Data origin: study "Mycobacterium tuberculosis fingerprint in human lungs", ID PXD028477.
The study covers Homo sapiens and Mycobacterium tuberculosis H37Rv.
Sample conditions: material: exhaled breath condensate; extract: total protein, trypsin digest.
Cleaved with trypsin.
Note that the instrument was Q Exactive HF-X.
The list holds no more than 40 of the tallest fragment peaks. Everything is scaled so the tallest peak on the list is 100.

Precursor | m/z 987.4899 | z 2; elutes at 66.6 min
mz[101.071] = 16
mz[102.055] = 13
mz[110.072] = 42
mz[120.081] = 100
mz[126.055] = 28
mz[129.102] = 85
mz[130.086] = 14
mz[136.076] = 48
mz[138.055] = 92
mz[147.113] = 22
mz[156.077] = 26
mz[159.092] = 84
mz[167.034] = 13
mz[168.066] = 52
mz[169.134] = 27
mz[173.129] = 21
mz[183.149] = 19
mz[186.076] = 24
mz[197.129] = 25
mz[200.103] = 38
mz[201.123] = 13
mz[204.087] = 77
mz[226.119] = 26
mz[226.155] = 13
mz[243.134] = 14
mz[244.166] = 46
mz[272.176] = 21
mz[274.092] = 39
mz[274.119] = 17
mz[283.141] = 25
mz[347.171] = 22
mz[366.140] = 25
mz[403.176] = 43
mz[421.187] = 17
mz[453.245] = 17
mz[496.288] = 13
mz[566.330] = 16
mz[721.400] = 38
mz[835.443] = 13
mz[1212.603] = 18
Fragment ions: 156.077 y(1) +H, 496.288 y(4) +VQI, 721.400 y(6) +PQ, 835.443 y(7) +N, 1212.603 y(10) +TFE, 421.187 b(3) +FSW, 403.176 b(3)-18, 453.245 int(PQVQ), 566.330 int(PQVQI), 101.071 immonium Q, 102.055 immonium E, 110.072 immonium H, 120.081 immonium F, 159.092 immonium W
Potential peptides: {"FSWIEVTFENPQVQIH": 0.90}
Modified residues: none
Molecular formula: C93H132N22O26
Calculated mass: 1972.9683 Da
Matched intensity: 35%
Cleavages seen: 6 of 15
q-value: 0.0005
Specificity: one end was not made by the enzyme
Stretches of unproven order: F1-W3, I4-V6, T7-E9, P11-Q12, V13-I15